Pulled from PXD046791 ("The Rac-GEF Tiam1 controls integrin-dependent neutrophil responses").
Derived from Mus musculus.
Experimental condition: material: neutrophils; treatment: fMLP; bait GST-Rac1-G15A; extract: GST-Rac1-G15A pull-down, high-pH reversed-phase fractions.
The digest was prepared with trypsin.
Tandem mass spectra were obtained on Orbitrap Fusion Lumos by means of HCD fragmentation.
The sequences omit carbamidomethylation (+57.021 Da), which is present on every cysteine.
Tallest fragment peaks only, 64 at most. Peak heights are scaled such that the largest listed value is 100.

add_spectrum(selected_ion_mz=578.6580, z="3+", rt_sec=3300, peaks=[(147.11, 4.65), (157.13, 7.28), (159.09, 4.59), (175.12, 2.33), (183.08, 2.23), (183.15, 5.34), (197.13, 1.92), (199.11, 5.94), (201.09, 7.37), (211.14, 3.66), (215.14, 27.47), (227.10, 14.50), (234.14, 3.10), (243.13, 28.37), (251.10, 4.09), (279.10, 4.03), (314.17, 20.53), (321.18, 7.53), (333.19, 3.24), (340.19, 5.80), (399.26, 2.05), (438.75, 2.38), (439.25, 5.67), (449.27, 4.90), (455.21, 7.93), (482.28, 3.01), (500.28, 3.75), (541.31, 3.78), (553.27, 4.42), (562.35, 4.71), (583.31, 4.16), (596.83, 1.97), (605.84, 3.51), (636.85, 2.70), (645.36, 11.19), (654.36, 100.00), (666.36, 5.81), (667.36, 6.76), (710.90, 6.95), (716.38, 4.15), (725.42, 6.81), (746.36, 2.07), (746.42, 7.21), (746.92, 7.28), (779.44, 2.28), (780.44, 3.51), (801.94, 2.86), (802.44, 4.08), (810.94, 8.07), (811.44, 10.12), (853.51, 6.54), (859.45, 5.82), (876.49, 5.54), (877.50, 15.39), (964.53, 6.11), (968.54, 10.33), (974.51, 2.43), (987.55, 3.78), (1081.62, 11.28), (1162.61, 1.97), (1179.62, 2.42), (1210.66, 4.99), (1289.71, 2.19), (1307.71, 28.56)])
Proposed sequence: IEAIPQ[Deamidated]IDKYLKSSK - firm, 99%
Elemental formula: C79H132N18O25
Monoisotopic mass: 1732.9611 Da
Precursor error: -5.1 ppm
Matched intensity: 77%
Bonds covered: 14 of 14
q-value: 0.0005
Protein: Glutathione S-transferase class-mu 26 kDa isozyme (P08515)
Protein's organism: Schistosoma japonicum
Explained peaks:
  147.11 y1+
  234.14 y2+
  321.18 y3+
  449.27 y4+
  562.35 y5+
  725.42 y6+
  853.51 y7+
  968.54 y8+
  1081.62 y9+
  541.31 y9++
  1210.66 y10+
  605.84 y10++
  1307.71 y11+
  654.36 y11++
  710.90 y12++
  746.42 y13++
  810.94 y14++
  243.13 b2+
  314.17 b3+
  596.83 y10-H2O++
  1289.71 y11-H2O+
  645.36 y11-H2O++
  801.94 y14-H2O++
  802.44 y14-NH3++
  215.14 a2+
  183.08 EA-H2O internal
  183.15 IP-CO internal
  199.11 PQ[Deamidated]-CO internal
  201.09 EA internal
  211.14 IP internal
  227.10 PQ[Deamidated] internal
  340.19 IPQ[Deamidated] internal
  455.21 PQ[Deamidated]ID internal
  583.31 PQ[Deamidated]IDK internal
  746.36 PQ[Deamidated]IDKY internal
  746.92 y13++ iso1
  811.44 y14++ iso1